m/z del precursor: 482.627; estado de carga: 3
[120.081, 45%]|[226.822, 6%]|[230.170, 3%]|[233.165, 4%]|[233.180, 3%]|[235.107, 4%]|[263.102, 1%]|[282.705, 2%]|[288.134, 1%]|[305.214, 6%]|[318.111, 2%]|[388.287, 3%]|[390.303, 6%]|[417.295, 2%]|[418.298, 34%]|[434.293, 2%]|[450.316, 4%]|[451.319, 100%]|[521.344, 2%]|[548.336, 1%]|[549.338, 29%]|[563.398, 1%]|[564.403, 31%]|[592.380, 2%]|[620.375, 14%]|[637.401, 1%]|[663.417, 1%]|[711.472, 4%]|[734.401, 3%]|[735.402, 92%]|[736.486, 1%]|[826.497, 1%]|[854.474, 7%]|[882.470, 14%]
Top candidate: [TMTpro]-LMADFLK[TMTpro]
Probability correct: 99%
Other possibilities: none in contention
Modifications: a TMTpro tag on the N-terminus and a TMTpro tag on K7
Calculated mass: 1444.8609 Da
Matched intensity: 92%
Bond coverage: 6 of 6
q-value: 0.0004
Measured neutral mass: 1444.859 Da
Order taken from the database: none
Identified fragments:
451.319 → y1+
564.403 → y2+
282.705 → y2++
711.472 → y3+
826.497 → y4+
418.298 → b1+
549.338 → b2+
620.375 → b3+
735.402 → b4+
882.470 → b5+
434.293 → y1-NH3+
390.303 → a1+
521.344 → a2+
592.380 → a3+
854.474 → a5+
235.107 → DF-CO internal
263.102 → DF internal
318.111 → MAD internal
120.081 → imm(F)
305.214 → tag ion

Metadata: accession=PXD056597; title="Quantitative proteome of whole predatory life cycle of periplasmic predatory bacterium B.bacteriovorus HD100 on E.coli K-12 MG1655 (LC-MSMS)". The sample analysed here came from Bdellovibrio bacteriovorus HD100. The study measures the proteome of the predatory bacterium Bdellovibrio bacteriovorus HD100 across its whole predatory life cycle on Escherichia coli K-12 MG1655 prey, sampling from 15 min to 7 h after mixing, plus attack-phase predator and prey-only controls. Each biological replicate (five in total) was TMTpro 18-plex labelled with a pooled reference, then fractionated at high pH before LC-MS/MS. The sample: strain: HD100 and K-12 MG1655; material: cell pellet; genotype: wild type; medium: Ca/HEPES buffer. Digestion enzyme: trypsin. Spectrometer: Orbitrap Fusion Lumos.